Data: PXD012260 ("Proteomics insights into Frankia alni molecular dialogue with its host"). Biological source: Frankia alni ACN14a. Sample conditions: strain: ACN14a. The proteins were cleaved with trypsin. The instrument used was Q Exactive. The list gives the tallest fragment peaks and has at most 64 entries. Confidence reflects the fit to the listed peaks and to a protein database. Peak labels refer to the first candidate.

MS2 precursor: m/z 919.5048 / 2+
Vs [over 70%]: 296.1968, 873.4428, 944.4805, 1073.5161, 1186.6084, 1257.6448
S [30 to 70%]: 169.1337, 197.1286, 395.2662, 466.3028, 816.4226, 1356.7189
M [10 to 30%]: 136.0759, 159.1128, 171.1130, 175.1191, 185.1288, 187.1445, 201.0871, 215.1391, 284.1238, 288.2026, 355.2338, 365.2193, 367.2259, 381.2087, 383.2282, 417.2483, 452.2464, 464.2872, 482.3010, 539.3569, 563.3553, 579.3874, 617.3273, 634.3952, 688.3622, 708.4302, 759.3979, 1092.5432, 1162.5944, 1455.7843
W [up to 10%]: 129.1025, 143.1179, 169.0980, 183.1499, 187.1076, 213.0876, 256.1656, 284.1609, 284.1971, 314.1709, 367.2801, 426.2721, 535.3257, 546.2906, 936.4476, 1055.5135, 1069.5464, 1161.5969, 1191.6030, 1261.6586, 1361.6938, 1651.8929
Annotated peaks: 175.12 -> y1; 288.20 -> y2; 417.25 -> y3; 546.29 -> y4; 617.33 -> y5; 688.36 -> y6; 759.40 -> y7; 816.42 -> y8; 873.44 -> y9; 944.48 -> y10; 1073.52 -> y11; 1186.61 -> y12; 1257.64 -> y13; 1356.72 -> y14; 1455.78 -> y15; 1651.89 -> y17; 187.11 -> b2; 284.16 -> b3; 383.23 -> b4; 482.30 -> b5; 1055.51 -> y11-H2O; 169.10 -> b2-H2O; 365.22 -> b4-H2O; 464.29 -> b5-H2O; 563.36 -> b6-H2O; 634.40 -> b7-H2O; 159.11 -> a2; 256.17 -> a3; 355.23 -> a4; 143.12 -> int VA-CO; 169.13 -> int VP-CO; 171.11 -> int VA; 185.13 -> int AL; 197.13 -> int VP; 201.09 -> int EA; 284.20 -> int VAL; 296.20 -> int VPV; 314.17 -> int ALE; 395.27 -> int VPVV; 466.30 -> int PVVVA; 579.39 -> int PVVVAL
Best candidate: SVPVVVALEAGGAAAEELR
P(correct): 99%
Lower-ranked matches: -
Calculated monoisotopic mass: 1836.9945 Da
Share of listed intensity explained: 82%
Bond coverage: 17 of 18
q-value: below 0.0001
Protein match: Geranylgeranyl pyrophosphate synthetase (GGPP synthetase) (GGPPSASE) (Geranylgeranyl diphosphate synthase) (fppS, Q0RQT4)
Neutral mass: 1836.995 Da
Order not fixed by the main ion series: S1-V2